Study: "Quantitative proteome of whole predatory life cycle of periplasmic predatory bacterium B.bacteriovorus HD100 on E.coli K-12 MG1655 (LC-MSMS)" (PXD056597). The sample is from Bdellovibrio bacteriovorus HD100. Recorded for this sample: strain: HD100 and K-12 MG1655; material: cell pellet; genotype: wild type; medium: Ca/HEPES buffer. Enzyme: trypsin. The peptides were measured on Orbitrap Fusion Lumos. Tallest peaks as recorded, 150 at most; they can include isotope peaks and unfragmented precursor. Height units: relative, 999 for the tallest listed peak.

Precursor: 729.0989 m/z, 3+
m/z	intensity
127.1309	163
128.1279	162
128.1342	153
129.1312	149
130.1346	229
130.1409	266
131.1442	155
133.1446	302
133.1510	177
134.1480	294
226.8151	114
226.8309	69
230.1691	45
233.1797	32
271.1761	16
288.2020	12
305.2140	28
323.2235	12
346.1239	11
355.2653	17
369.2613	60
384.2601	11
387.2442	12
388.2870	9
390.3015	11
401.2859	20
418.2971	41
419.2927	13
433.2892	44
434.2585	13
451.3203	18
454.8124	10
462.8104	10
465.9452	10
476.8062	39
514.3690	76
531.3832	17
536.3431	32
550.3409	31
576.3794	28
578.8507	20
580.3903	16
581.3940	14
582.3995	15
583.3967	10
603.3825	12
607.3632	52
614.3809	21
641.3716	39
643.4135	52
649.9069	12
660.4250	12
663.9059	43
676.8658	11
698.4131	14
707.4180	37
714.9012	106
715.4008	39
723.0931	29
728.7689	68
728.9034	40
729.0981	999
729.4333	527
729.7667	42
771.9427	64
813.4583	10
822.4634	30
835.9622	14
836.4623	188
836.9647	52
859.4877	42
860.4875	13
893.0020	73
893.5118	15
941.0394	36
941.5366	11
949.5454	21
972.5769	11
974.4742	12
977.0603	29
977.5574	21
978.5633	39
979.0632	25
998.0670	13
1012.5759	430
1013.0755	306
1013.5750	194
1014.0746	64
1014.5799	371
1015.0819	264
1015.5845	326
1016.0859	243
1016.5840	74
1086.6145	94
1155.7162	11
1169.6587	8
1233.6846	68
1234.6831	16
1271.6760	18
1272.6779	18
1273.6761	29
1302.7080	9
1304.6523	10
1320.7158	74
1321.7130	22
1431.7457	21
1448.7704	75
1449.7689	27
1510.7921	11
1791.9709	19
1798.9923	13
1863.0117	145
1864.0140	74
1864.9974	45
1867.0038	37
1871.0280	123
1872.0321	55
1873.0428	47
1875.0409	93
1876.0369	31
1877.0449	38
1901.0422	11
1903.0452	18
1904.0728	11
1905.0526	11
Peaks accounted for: 127.13 = tag reporter, 128.13 = tag reporter, 128.13 = tag reporter, 129.13 = tag reporter, 130.13 = tag reporter, 130.14 = tag reporter, 131.14 = tag reporter, 133.14 = tag reporter, 133.15 = tag reporter, 134.15 = tag reporter, 271.18 = y2-17, 288.20 = y2, 305.21 = intact tag, 346.12 = internal-SEE, 369.26 = b1(2+), 384.26 = y3-17, 401.29 = y3, 433.29 = b2(2+), 476.81 = b3(2+), 514.37 = y4, 550.34 = b4(2+), 578.85 = b5(2+), 607.36 = b6(2+), 643.41 = y5, 663.91 = b7(2+), 698.41 = b8-18(2+), 707.42 = b8(2+), 723.09 = prec-18(3+), 729.10 = prec(3+), 729.43 = prec(3+) iso1, 729.77 = prec(3+) iso2, 771.94 = b9(2+), 836.46 = b10(2+), 836.96 = b10(2+) iso1, 859.49 = y7, 860.49 = y7 iso1, 893.00 = b11(2+), 941.04 = b12-17(2+), 941.54 = b12-17(2+) iso1, 949.55 = b12(2+), 972.58 = y8, 1012.58 = y9-17, 1013.58 = y9-17 iso1, 1086.61 = y10, 1233.68 = y11, 1234.68 = y11 iso1, 1302.71 = y12-18, 1320.72 = y12, 1321.71 = y12 iso1, 1431.75 = y13-17, 1448.77 = y13, 1449.77 = y13 iso1
Likeliest peptide: (tmtpro)-K(tmtpro)QSFGGLSEEILLR
Est. probability: 0.99
Modifications: a TMTpro tag on the N-terminus and a TMTpro tag on K1
Elemental formula: C86[13C]14H167N21[15N]4O28
Mass error: -0.7 ppm
Matched intensity: 61%
Bonds covered: 12 of 13
Observed mass: 2184.275 Da